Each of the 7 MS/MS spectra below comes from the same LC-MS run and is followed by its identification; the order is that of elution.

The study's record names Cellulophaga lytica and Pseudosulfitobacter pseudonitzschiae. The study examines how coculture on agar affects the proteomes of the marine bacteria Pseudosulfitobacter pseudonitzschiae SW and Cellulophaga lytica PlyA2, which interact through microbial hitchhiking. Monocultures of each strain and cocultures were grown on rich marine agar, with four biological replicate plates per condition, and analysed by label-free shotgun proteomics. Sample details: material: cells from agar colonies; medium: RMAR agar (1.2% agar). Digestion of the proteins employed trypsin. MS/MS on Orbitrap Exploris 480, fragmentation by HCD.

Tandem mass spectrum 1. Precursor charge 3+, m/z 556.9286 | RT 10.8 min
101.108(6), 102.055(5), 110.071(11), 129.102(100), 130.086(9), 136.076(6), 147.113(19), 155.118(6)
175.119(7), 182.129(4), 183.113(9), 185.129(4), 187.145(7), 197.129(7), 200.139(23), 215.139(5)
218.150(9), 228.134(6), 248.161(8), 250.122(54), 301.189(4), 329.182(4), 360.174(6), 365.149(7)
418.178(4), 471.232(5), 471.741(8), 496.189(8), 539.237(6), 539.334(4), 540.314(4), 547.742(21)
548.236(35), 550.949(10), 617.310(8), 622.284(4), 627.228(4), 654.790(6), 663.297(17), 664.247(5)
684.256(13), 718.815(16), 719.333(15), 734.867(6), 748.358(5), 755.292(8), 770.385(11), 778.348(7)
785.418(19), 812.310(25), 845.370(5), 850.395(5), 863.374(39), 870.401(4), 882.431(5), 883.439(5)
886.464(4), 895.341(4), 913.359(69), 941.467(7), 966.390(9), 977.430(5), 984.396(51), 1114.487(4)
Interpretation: LTEPNHGSNPGGMETK 0.99
Precursor mass error: +4.0 ppm
From protein: Glutaryl-CoA dehydrogenase (Celly_1694, F0RAW2)
Explained peaks:
101.108(6) immonium K, 102.055(5) immonium E, 110.071(11) immonium H, 129.102(100) y1-18, 130.086(9) y1-17, 136.076(6) ?, 147.113(19) y1, 155.118(6) ?
175.119(7) ?, 182.129(4) ?, 183.113(9) ?, 185.129(4) ?, 187.145(7) a2, 197.129(7) b2-18, 200.139(23) ?, 215.139(5) b2
218.150(9) ?, 228.134(6) ?, 248.161(8) y2, 250.122(54) ?, 301.189(4) ?, 329.182(4) ?, 360.174(6) y7^2+, 365.149(7) ?
418.178(4) ?, 471.232(5) ?, 471.741(8) ?, 496.189(8) ?, 539.237(6) ?, 539.334(4) ?, 540.314(4) ?, 547.742(21) ?
548.236(35) y5-17, 550.949(10) ?, 617.310(8) ?, 622.284(4) y6, 627.228(4) ?, 654.790(6) y13-17^2+, 663.297(17) y13^2+, 664.247(5) ?
684.256(13) ?, 718.815(16) y14-18^2+, 719.333(15) y7, 734.867(6) ?, 748.358(5) ?, 755.292(8) ?, 770.385(11) ?, 778.348(7) y15^2+
785.418(19) ?, 812.310(25) ?, 845.370(5) ?, 850.395(5) ?, 863.374(39) ?, 870.401(4) ?, 882.431(5) ?, 883.439(5) ?
886.464(4) ?, 895.341(4) ?, 913.359(69) ?, 941.467(7) ?, 966.390(9) ?, 977.430(5) y10, 984.396(51) ?, 1114.487(4) y11

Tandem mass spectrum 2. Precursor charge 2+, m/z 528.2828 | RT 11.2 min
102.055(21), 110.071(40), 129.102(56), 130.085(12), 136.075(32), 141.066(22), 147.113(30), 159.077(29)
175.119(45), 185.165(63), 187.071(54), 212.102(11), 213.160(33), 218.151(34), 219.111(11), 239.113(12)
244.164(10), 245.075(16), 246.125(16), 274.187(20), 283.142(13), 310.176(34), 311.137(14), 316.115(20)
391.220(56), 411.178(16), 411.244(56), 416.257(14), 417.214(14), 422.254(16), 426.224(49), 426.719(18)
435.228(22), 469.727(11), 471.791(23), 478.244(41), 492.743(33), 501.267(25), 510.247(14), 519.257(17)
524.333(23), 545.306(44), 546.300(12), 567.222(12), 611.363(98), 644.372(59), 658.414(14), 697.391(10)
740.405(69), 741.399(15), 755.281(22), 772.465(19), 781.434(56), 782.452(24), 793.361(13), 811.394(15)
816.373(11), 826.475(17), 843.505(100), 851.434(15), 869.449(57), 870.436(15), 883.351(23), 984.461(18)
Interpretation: VC[+71.0371]HVEAGLR selected as M+1 0.85
Explained peaks:
102.055(21) immonium E, 110.071(40) immonium H, 129.102(56) ?, 130.085(12) ?, 136.075(32) ?, 141.066(22) ?, 147.113(30) ?, 159.077(29) ?
175.119(45) y1, 185.165(63) ?, 187.071(54) ?, 212.102(11) ?, 213.160(33) ?, 218.151(34) ?, 219.111(11) ?, 239.113(12) ?
244.164(10) ?, 245.075(16) ?, 246.125(16) a2, 274.187(20) ?, 283.142(13) ?, 310.176(34) ?, 311.137(14) ?, 316.115(20) ?
391.220(56) y7^2+, 411.178(16) b3, 411.244(56) ?, 416.257(14) y4, 417.214(14) ?, 422.254(16) ?, 426.224(49) ?, 426.719(18) ?
435.228(22) ?, 469.727(11) y8-17^2+, 471.791(23) ?, 478.244(41) y8^2+, 492.743(33) ?, 501.267(25) ?, 510.247(14) b4, 519.257(17) prec-17^2+
524.333(23) ?, 545.306(44) y5, 546.300(12) ?, 567.222(12) ?, 611.363(98) ?, 644.372(59) y6, 658.414(14) ?, 697.391(10) ?
740.405(69) ?, 741.399(15) ?, 755.281(22) ?, 772.465(19) ?, 781.434(56) y7, 782.452(24) ?, 793.361(13) ?, 811.394(15) ?
816.373(11) ?, 826.475(17) ?, 843.505(100) ?, 851.434(15) ?, 869.449(57) ?, 870.436(15) ?, 883.351(23) ?, 984.461(18) ?

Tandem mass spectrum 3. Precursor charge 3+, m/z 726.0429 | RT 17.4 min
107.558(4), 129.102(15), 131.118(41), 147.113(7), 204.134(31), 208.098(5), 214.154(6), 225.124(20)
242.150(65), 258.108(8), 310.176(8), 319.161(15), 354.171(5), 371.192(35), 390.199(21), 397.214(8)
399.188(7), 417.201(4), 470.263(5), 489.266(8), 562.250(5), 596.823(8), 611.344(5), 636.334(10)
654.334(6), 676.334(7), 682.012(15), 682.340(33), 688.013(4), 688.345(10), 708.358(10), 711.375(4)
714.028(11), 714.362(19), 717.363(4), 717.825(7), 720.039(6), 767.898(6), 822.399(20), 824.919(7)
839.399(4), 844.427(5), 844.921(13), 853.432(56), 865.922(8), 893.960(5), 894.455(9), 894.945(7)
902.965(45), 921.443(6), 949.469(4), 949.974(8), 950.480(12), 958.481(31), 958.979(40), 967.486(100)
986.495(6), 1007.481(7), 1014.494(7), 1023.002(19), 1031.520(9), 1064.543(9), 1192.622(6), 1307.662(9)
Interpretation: LQEVGNNIDKNKGEFVADGK selected as M+1 0.99
From protein: 4Fe-4S ferredoxin-type domain-containing protein (Celly_2604, F0R9S6)
Explained peaks:
107.558(4) ?, 129.102(15) y1-18, 131.118(41) ?, 147.113(7) y1, 204.134(31) y2, 208.098(5) ?, 214.154(6) a2, 225.124(20) b2-17
242.150(65) b2, 258.108(8) int(QE), 310.176(8) ?, 319.161(15) y3, 354.171(5) b3-17, 371.192(35) b3, 390.199(21) y4, 397.214(8) ?
399.188(7) ?, 417.201(4) ?, 470.263(5) b4, 489.266(8) y5, 562.250(5) ?, 596.823(8) y11^2+, 611.344(5) ?, 636.334(10) y6
654.334(6) y12^2+, 676.334(7) ?, 682.012(15) ?, 682.340(33) ?, 688.013(4) y19^3+, 688.345(10) y19^3+ iso1, 708.358(10) ?, 711.375(4) ?
714.028(11) ?, 714.362(19) ?, 717.363(4) ?, 717.825(7) ?, 720.039(6) prec-17^3+, 767.898(6) y14^2+, 822.399(20) y8, 824.919(7) y15^2+
839.399(4) ?, 844.427(5) y16-18^2+, 844.921(13) y16-17^2+, 853.432(56) y16^2+, 865.922(8) ?, 893.960(5) y17-18^2+, 894.455(9) y17-17^2+, 894.945(7) ?
902.965(45) y17^2+, 921.443(6) ?, 949.469(4) ?, 949.974(8) ?, 950.480(12) ?, 958.481(31) y18-18^2+, 958.979(40) y18-17^2+, 967.486(100) y18^2+
986.495(6) b18^2+, 1007.481(7) ?, 1014.494(7) ?, 1023.002(19) y19-17^2+, 1031.520(9) y19^2+, 1064.543(9) y10, 1192.622(6) y11, 1307.662(9) y12

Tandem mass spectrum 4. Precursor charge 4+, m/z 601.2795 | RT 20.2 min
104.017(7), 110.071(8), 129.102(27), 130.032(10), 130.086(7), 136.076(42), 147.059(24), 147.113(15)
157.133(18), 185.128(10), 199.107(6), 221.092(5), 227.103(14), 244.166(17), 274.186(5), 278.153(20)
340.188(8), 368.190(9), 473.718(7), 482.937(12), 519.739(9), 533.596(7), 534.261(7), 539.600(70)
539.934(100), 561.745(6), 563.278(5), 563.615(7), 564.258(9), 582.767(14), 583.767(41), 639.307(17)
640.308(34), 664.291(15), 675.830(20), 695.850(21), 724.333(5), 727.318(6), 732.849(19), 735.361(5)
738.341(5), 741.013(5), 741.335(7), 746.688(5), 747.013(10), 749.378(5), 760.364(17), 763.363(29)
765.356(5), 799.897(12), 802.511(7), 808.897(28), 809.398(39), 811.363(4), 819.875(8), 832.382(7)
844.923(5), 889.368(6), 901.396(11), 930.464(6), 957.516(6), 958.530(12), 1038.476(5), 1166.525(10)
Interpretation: YGEKADVC[+71.0371]NAIGAHHDEIEMK selected as M+1 0.90
From protein: Ribonuclease Y (rny, F0RFB2)
Explained peaks:
104.017(7) ?, 110.071(8) immonium H, 129.102(27) y1-18, 130.032(10) ?, 130.086(7) y1-17, 136.076(42) immonium Y, 147.059(24) ?, 147.113(15) y1
157.133(18) ?, 185.128(10) ?, 199.107(6) ?, 221.092(5) b2, 227.103(14) ?, 244.166(17) ?, 274.186(5) ?, 278.153(20) y2
340.188(8) ?, 368.190(9) ?, 473.718(7) ?, 482.937(12) ?, 519.739(9) y8^2+, 533.596(7) ?, 534.261(7) ?, 539.600(70) ?
539.934(100) ?, 561.745(6) b10^2+, 563.278(5) ?, 563.615(7) ?, 564.258(9) ?, 582.767(14) ?, 583.767(41) y10^2+, 639.307(17) ?
640.308(34) y11^2+, 664.291(15) b6, 675.830(20) y12^2+, 695.850(21) ?, 724.333(5) y13-17^2+, 727.318(6) ?, 732.849(19) y13^2+, 735.361(5) ?
738.341(5) ?, 741.013(5) ?, 741.335(7) ?, 746.688(5) y20^3+, 747.013(10) ?, 749.378(5) ?, 760.364(17) ?, 763.363(29) b7
765.356(5) ?, 799.897(12) ?, 802.511(7) ?, 808.897(28) ?, 809.398(39) ?, 811.363(4) y14-17^2+, 819.875(8) y14^2+, 832.382(7) ?
844.923(5) ?, 889.368(6) ?, 901.396(11) y7, 930.464(6) ?, 957.516(6) ?, 958.530(12) ?, 1038.476(5) y8, 1166.525(10) y10

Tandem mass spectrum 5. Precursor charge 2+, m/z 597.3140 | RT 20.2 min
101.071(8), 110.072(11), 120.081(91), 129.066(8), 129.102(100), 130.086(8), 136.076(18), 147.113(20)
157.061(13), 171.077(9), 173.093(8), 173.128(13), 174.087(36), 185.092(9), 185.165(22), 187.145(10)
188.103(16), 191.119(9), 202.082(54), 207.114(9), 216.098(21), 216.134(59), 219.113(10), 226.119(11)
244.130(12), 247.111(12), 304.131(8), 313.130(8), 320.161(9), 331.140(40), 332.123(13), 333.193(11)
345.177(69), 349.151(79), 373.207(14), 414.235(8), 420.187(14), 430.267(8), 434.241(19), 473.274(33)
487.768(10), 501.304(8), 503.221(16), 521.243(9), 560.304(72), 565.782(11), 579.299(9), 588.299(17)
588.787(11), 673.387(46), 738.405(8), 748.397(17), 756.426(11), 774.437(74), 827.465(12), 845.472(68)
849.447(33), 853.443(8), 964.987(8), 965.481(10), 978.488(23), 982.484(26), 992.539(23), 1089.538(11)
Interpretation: NSFATISKPSAA 0.99
Precursor mass error: +3.9 ppm
From protein: Gliding motility-associated protein GldM (Celly_0757, F0RCB2)
Explained peaks:
101.071(8) ?, 110.072(11) ?, 120.081(91) immonium F, 129.066(8) ?, 129.102(100) ?, 130.086(8) ?, 136.076(18) ?, 147.113(20) ?
157.061(13) ?, 171.077(9) ?, 173.093(8) int(AT), 173.128(13) ?, 174.087(36) a2, 185.092(9) int(PS), 185.165(22) ?, 187.145(10) ?
188.103(16) ?, 191.119(9) int(FA-28), 202.082(54) b2, 207.114(9) ?, 216.098(21) ?, 216.134(59) int(SK), 219.113(10) int(FA), 226.119(11) ?
244.130(12) ?, 247.111(12) ?, 304.131(8) ?, 313.130(8) ?, 320.161(9) int(FAT), 331.140(40) b3-18, 332.123(13) b3-17, 333.193(11) ?
345.177(69) y4, 349.151(79) b3, 373.207(14) int(ATIS), 414.235(8) y9-18^2+, 420.187(14) b4, 430.267(8) int(TISK), 434.241(19) ?, 473.274(33) y5
487.768(10) y10-18^2+, 501.304(8) ?, 503.221(16) b5-18, 521.243(9) ?, 560.304(72) y6, 565.782(11) ?, 579.299(9) ?, 588.299(17) ?
588.787(11) ?, 673.387(46) y7, 738.405(8) ?, 748.397(17) ?, 756.426(11) y8-18, 774.437(74) y8, 827.465(12) y9-18, 845.472(68) y9
849.447(33) b8, 853.443(8) ?, 964.987(8) ?, 965.481(10) ?, 978.488(23) ?, 982.484(26) ?, 992.539(23) y10, 1089.538(11) ?

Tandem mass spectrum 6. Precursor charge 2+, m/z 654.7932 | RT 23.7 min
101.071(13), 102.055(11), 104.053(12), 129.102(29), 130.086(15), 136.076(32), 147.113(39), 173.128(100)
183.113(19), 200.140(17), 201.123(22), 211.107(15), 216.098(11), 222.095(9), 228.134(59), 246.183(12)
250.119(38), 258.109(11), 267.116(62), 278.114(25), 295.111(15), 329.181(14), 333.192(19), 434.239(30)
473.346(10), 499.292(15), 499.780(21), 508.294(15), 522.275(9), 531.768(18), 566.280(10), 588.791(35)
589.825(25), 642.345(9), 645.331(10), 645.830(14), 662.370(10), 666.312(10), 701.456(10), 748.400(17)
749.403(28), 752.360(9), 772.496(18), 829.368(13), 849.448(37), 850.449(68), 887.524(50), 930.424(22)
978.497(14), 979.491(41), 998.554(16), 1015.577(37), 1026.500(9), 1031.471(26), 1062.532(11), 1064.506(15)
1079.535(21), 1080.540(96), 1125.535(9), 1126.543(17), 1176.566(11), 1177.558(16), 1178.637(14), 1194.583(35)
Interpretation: NYTTYEGDAFK 0.85
Precursor mass error: +3.7 ppm
From protein: Biopolymer transport protein ExbD/TolR (Celly_1829, F0RC18)
Explained peaks:
101.071(13) ?, 102.055(11) immonium E, 104.053(12) ?, 129.102(29) y1-18, 130.086(15) y1-17, 136.076(32) immonium Y, 147.113(39) y1, 173.128(100) ?
183.113(19) ?, 200.140(17) ?, 201.123(22) ?, 211.107(15) ?, 216.098(11) ?, 222.095(9) ?, 228.134(59) ?, 246.183(12) ?
250.119(38) a2, 258.109(11) ?, 267.116(62) ?, 278.114(25) b2, 295.111(15) ?, 329.181(14) ?, 333.192(19) ?, 434.239(30) ?
473.346(10) ?, 499.292(15) ?, 499.780(21) ?, 508.294(15) ?, 522.275(9) ?, 531.768(18) ?, 566.280(10) ?, 588.791(35) ?
589.825(25) ?, 642.345(9) ?, 645.331(10) ?, 645.830(14) ?, 662.370(10) ?, 666.312(10) y6, 701.456(10) ?, 748.400(17) ?
749.403(28) ?, 752.360(9) ?, 772.496(18) ?, 829.368(13) y7, 849.448(37) ?, 850.449(68) ?, 887.524(50) ?, 930.424(22) y8
978.497(14) ?, 979.491(41) ?, 998.554(16) ?, 1015.577(37) ?, 1026.500(9) ?, 1031.471(26) y9, 1062.532(11) ?, 1064.506(15) ?
1079.535(21) ?, 1080.540(96) ?, 1125.535(9) ?, 1126.543(17) ?, 1176.566(11) ?, 1177.558(16) ?, 1178.637(14) ?, 1194.583(35) ?

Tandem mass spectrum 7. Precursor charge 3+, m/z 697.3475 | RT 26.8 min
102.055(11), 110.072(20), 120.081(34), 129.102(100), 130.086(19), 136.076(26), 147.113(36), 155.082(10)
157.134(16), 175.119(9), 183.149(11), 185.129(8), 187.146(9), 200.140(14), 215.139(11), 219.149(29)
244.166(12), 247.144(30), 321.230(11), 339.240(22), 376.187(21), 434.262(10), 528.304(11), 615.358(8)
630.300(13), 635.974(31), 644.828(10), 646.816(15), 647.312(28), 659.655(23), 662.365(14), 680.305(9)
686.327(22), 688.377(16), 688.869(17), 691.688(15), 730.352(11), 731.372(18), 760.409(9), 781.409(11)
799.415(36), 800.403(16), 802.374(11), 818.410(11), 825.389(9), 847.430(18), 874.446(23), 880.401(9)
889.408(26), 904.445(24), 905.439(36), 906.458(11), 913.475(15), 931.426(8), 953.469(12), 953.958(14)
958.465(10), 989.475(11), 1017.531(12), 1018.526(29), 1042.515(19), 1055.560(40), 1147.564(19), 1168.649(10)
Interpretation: LAKENMDFVENHDLSSLK 0.90
Precursor mass error: +2.7 ppm
From protein: Acetate--CoA ligase (Celly_1908, F0RCN4)
Explained peaks:
102.055(11) immonium E, 110.072(20) immonium H, 120.081(34) immonium F, 129.102(100) y1-18, 130.086(19) y1-17, 136.076(26) ?, 147.113(36) y1, 155.082(10) ?
157.134(16) a2, 175.119(9) ?, 183.149(11) ?, 185.129(8) b2, 187.146(9) ?, 200.140(14) ?, 215.139(11) ?, 219.149(29) ?
244.166(12) ?, 247.144(30) ?, 321.230(11) ?, 339.240(22) ?, 376.187(21) int(FVE), 434.262(10) y4, 528.304(11) ?, 615.358(8) ?
630.300(13) ?, 635.974(31) y16^3+, 644.828(10) y11^2+, 646.816(15) ?, 647.312(28) ?, 659.655(23) y17^3+, 662.365(14) y6, 680.305(9) ?
686.327(22) ?, 688.377(16) ?, 688.869(17) ?, 691.688(15) ?, 730.352(11) ?, 731.372(18) ?, 760.409(9) ?, 781.409(11) y7-18
799.415(36) ?, 800.403(16) ?, 802.374(11) b7, 818.410(11) ?, 825.389(9) ?, 847.430(18) ?, 874.446(23) ?, 880.401(9) y15-18^2+
889.408(26) y15^2+, 904.445(24) ?, 905.439(36) ?, 906.458(11) ?, 913.475(15) y8, 931.426(8) b8-18, 953.469(12) ?, 953.958(14) ?
958.465(10) ?, 989.475(11) ?, 1017.531(12) ?, 1018.526(29) ?, 1042.515(19) y9, 1055.560(40) ?, 1147.564(19) ?, 1168.649(10) ?